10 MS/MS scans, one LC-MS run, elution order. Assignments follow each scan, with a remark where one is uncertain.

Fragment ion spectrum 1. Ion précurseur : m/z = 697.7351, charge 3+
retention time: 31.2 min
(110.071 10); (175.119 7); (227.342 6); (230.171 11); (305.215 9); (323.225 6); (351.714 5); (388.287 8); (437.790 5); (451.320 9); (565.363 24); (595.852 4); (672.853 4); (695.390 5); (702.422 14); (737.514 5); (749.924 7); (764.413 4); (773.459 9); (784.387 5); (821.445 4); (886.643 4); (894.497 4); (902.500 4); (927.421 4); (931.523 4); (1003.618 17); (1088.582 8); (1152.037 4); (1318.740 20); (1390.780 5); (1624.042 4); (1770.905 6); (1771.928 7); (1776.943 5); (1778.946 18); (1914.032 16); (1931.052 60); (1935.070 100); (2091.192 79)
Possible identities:
  (tmtpro)-K(tmtpro)HEWEAHNK(tmtpro) [99%]
Intensity explained: 42%
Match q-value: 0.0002
Ions assigned: 451.320 = y1 | 565.363 = y2 | 702.422 = y3 | 351.714 = y3++ | 773.459 = y4 | 902.500 = y5 | 1088.582 = y6 | 737.514 = b1 | 437.790 = b2++ | 1003.618 = b3 | 1318.740 = b5 | 695.390 = b6++ | 2091.192 = prec | 110.071 = H immonium | 305.215 = whole tag

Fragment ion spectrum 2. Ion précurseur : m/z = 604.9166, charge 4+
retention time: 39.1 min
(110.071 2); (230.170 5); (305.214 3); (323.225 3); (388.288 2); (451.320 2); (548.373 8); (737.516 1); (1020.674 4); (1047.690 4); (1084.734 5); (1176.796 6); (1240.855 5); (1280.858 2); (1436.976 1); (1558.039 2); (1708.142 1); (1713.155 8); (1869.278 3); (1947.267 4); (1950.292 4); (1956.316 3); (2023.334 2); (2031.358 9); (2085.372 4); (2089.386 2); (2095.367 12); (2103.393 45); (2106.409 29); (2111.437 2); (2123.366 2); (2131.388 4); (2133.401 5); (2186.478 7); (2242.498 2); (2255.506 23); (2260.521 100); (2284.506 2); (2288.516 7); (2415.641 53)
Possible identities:
  (tmtpro)-K(tmtpro)AK(tmtpro)PVK(tmtpro)PK(tmtpro) [90%]
Intensity explained: 8%
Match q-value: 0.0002
Ions assigned: 451.320 = y1 | 548.373 = y2 | 1176.796 = y5 | 737.516 = b1 | 1240.855 = b3 | 1436.976 = b5 | 1869.278 = b6 | 305.214 = whole tag

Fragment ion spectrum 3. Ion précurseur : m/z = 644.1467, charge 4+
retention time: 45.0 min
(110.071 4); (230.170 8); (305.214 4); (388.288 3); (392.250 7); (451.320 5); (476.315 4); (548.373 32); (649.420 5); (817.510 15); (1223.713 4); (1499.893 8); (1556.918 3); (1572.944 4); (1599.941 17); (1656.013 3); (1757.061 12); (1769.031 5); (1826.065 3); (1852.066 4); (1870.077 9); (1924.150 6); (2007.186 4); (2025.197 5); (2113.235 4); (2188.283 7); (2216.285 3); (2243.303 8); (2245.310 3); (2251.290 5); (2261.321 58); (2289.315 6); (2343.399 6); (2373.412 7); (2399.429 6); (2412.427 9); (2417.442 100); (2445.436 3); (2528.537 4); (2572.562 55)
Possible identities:
  (tmtpro)-K(tmtpro)VEEEK(tmtpro)TPATPK(tmtpro) [99%]
Intensity explained: 17%
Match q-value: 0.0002
Ions assigned: 451.320 = y1 | 548.373 = y2 | 649.420 = y3 | 817.510 = y5 | 1223.713 = b5 | 1656.013 = b6 | 1757.061 = b7 | 305.214 = whole tag

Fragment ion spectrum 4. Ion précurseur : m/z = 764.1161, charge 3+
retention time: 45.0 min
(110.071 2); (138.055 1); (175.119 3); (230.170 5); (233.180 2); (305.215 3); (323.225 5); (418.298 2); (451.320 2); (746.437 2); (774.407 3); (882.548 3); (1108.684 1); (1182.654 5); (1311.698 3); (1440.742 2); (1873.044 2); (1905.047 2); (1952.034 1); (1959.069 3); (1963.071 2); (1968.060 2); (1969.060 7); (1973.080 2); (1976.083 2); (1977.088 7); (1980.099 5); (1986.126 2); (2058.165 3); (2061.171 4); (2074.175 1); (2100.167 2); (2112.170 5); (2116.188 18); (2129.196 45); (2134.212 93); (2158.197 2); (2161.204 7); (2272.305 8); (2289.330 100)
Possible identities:
  (tmtpro)-LK(tmtpro)EEGNEQFK(tmtpro)R [90%]
Intensity explained: 6%
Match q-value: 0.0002
Ions assigned: 175.119 = y1 | 882.548 = y4 | 1182.654 = y7 | 1311.698 = y8 | 1440.742 = y9 | 1873.044 = y10 | 418.298 = b1 | 1108.684 = b4 | 305.215 = whole tag

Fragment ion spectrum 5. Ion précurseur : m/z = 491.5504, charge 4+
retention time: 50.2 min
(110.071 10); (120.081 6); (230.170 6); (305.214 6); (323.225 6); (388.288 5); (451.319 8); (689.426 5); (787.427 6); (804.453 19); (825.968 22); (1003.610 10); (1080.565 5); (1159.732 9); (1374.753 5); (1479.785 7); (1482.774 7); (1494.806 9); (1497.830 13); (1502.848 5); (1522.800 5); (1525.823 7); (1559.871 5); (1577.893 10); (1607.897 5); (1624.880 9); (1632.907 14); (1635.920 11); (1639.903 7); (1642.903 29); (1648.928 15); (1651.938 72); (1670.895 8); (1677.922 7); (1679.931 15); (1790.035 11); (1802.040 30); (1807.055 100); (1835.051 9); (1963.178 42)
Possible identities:
  (tmtpro)-LRDDFEK(tmtpro)K(tmtpro) [90%]
Intensity explained: 18%
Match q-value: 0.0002
Ions assigned: 451.319 = y1 | 1159.732 = y4 | 689.426 = b3 | 804.453 = b4 | 1080.565 = b6 | 787.427 = b4-NH3 | 1963.178 = prec | 120.081 = F immonium | 305.214 = whole tag

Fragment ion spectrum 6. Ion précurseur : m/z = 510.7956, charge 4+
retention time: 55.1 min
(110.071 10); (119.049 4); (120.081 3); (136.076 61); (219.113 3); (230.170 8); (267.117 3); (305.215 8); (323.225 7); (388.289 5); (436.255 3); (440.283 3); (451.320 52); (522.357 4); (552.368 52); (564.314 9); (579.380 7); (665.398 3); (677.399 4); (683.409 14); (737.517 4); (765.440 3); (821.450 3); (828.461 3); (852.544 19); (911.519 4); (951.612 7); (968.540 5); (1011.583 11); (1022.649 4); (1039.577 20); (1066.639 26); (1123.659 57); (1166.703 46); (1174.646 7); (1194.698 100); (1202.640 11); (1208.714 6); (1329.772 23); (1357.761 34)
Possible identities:
  (tmtpro)-K(tmtpro)DVDGAYMTK(tmtpro) [99%]
Intensity explained: 78%
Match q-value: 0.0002
Ions assigned: 451.320 = y1 | 552.368 = y2 | 683.409 = y3 | 737.517 = b1 | 852.544 = b2 | 951.612 = b3 | 1066.639 = b4 | 1123.659 = b5 | 1194.698 = b6 | 1357.761 = b7 | 665.398 = y3-H2O | 828.461 = y4-H2O | 1166.703 = a6 | 1329.772 = a7 | 136.076 = Y immonium | 305.215 = whole tag

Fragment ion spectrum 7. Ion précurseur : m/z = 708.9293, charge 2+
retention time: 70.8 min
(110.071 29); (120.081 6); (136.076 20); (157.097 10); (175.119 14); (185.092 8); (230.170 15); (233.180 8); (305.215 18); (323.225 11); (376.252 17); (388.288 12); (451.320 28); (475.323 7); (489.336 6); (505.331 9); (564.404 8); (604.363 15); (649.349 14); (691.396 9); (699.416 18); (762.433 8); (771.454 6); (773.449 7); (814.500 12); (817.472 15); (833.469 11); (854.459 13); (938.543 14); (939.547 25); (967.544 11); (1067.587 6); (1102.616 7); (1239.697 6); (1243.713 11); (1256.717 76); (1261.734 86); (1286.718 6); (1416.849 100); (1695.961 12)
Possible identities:
  (tmtpro)-EIVQGVLAQR [60%]
  (tmtpro)-AFGGQSLK(tmtpro) isolated at M+1 [10%]
Different peptides fit this precursor.
Ions assigned (first sequence): 175.119 = y1 | 771.454 = y7 | 1416.849 = prec | 305.215 = whole tag

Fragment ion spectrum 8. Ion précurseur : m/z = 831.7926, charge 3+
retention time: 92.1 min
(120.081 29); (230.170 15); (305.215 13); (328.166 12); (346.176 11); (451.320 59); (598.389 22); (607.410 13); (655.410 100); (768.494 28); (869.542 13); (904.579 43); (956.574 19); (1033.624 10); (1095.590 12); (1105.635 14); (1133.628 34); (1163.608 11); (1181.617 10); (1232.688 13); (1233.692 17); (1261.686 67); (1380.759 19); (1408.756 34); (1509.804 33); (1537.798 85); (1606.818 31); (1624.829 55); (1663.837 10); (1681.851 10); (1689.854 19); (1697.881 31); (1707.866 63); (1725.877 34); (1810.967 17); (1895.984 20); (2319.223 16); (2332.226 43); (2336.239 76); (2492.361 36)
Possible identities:
  (tmtpro)-IRPGEFEQFESTIGFK(tmtpro) [99%]
Intensity explained: 70%
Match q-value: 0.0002
Ions assigned: 451.320 = y1 | 598.389 = y2 | 655.410 = y3 | 768.494 = y4 | 869.542 = y5 | 956.574 = y6 | 1232.688 = y8 | 1133.628 = b7 | 1261.686 = b8 | 1408.756 = b9 | 1537.798 = b10 | 1624.829 = b11 | 1725.877 = b12 | 1895.984 = b14 | 1606.818 = b11-H2O | 1707.866 = b12-H2O | 1105.635 = a7 | 1233.692 = a8 | 1380.759 = a9 | 1509.804 = a10 | 1697.881 = a12 | 120.081 = F immonium | 305.215 = whole tag

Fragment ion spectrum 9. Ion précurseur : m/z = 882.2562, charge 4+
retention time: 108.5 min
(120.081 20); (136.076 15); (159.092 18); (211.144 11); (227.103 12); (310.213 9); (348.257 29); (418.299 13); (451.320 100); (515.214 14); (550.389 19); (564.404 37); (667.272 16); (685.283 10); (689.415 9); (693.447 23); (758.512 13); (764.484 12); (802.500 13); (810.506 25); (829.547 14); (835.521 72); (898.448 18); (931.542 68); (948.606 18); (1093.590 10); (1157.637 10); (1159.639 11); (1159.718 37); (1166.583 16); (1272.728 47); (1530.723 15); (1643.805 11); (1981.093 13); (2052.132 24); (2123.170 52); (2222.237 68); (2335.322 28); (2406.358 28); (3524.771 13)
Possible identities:
  (tmtpro)-IGGILASELSVDEAALHAAVIAINEAIEK(tmtpro) [85%]
Intensity explained: 39%
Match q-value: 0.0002
Ions assigned: 451.320 = y1 | 693.447 = y3 | 764.484 = y4 | 418.299 = b1 | 758.512 = b5 | 829.547 = b6 | 1981.093 = b17 | 2052.132 = b18 | 2123.170 = b19 | 2222.237 = b20 | 2335.322 = b21 | 2406.358 = b22

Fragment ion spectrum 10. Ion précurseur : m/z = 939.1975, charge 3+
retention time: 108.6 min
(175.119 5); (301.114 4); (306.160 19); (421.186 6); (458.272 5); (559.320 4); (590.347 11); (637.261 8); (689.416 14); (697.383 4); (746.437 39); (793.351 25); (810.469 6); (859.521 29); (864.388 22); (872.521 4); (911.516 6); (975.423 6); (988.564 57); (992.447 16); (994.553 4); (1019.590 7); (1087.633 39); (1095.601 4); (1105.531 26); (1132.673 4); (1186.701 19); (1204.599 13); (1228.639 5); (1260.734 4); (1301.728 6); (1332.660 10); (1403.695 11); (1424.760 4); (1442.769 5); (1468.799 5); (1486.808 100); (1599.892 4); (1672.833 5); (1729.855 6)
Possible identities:
  (tmtpro)-GFTSLTTTDLTLQLFSLLTPVSR [90%]
Intensity explained: 12%
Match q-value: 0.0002
Ions assigned: 175.119 = y1 | 458.272 = y4 | 559.320 = y5 | 872.521 = y8 | 1019.590 = y9 | 1132.673 = y10 | 1260.734 = y11 | 697.383 = b4 | 810.469 = b5 | 911.516 = b6 | 1228.639 = b9 | 1442.769 = b11 | 994.553 = b7-H2O | 1095.601 = b8-H2O | 1424.760 = b11-H2O
Another precursor seems to contribute: (tmtpro)-GLDVGLEVVDNALLALQGPTAAQVLQAGVTDDMR, charge 4, m/z 939.26; its peaks: 306.160 = y2 | 421.186 = y3 | 590.347 = b3 | 637.261 = y5 | 689.416 = b4 | 746.437 = b5 | 793.351 = y7 | 859.521 = b6 | 864.388 = y8 | 988.564 = b7 | 992.447 = y9 | 1087.633 = b8 | 1105.531 = y10 | 1186.701 = b9 | 1204.599 = y11 | 1301.728 = b10 | 1332.660 = y12 | 1403.695 = y13 | 1486.808 = b12 | 1599.892 = b13 | 1672.833 = y16 | 1729.855 = y17

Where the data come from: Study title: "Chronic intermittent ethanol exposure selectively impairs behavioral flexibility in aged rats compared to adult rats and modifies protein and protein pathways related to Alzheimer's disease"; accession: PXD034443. The sample derives from Rattus norvegicus. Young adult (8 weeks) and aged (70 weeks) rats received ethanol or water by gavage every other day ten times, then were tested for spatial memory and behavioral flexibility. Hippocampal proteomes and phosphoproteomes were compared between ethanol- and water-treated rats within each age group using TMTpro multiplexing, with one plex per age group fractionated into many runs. Conditions of this sample: material: hippocampus; time: young adult (8 weeks old at start); tmt mix: ethanol gavage and water gavage rats; fraction: 7. The sample was digested using trypsin. Mass spectrometer: Q Exactive HF.